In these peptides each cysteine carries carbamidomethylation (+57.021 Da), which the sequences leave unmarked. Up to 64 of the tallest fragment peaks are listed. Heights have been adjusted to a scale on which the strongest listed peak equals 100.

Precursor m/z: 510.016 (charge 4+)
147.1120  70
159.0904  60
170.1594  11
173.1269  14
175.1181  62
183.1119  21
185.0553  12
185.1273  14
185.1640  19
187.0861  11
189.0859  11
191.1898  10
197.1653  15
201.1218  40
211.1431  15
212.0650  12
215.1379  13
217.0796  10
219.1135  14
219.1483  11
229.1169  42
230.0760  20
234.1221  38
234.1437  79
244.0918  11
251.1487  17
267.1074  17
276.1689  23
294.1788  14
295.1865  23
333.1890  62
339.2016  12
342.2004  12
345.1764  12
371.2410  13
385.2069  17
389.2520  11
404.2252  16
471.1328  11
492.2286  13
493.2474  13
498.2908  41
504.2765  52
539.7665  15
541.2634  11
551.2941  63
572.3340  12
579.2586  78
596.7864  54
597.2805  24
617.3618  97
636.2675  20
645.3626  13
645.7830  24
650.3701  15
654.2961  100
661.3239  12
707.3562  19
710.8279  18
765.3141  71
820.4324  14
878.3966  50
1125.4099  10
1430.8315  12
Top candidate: FKLDILDNEELKSEESK (prob. 99%)
PTMs: none
Elemental formula: C89H145N21O33
Calculated monoisotopic mass: 2036.0314 Da
Share of listed intensity explained: 40%
Bonds covered: 13 of 16
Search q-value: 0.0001
Measured neutral mass: 2036.035 Da
Order taken from the database: F1-K2
Fragment ions:
ion	m/z
y1	147.1120
y2	234.1437
b2	276.1689
int LDI	342.2004
y3-H2O	345.1764
b3-H2O	371.2410
b3	389.2520
y4	492.2286
b4	504.2765
y9(2+)	539.7665
y5	579.2586
y10(2+)	596.7864
b5	617.3618
y11-NH3(2+)	645.7830
y11(2+)	654.2961
y6	707.3562
y12(2+)	710.8279
y7	820.4324

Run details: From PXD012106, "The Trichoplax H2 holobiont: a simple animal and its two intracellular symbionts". The biological material was derived from Trichoplax sp. H2. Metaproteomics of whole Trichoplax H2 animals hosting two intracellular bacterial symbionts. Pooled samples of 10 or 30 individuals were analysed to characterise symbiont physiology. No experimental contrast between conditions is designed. Recorded for this sample: material: whole animals. The proteins had been digested by trypsin. Instrument: Q Exactive (fragmentation by HCD).